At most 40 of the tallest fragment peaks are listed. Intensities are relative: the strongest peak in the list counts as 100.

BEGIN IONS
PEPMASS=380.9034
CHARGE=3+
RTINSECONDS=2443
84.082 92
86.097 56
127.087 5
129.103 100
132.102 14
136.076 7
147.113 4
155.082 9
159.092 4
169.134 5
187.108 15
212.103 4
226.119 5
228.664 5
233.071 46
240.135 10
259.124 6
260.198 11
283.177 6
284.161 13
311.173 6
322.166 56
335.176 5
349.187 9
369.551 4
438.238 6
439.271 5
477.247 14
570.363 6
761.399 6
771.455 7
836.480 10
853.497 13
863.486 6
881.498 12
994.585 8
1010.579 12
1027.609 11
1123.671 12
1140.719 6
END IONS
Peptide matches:
1. KQWKGGPVKI [0.90]
Theoretical neutral mass: 1139.6815 Da
Error: +6.0 ppm
Share of listed intensity explained: 34%
Organism: Homo sapiens
Order not shown by the fragments: K1-K4, P7-V8
What each peak is:
imm(K-17)	84.082
imm(L/I)	86.097
y1	132.102
b8	881.498
y2	260.198
b2-17	240.135
b8-18	863.486
y6	570.363
y4^2+	228.664
imm(W)	159.092

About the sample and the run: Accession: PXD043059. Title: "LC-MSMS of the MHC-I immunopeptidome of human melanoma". Organism: Homo sapiens. Experimental condition: extract: MHC class I immunoprecipitated peptides. No digest: the peptides were measured without adding a protease. The mass spectrometer was orbitrap.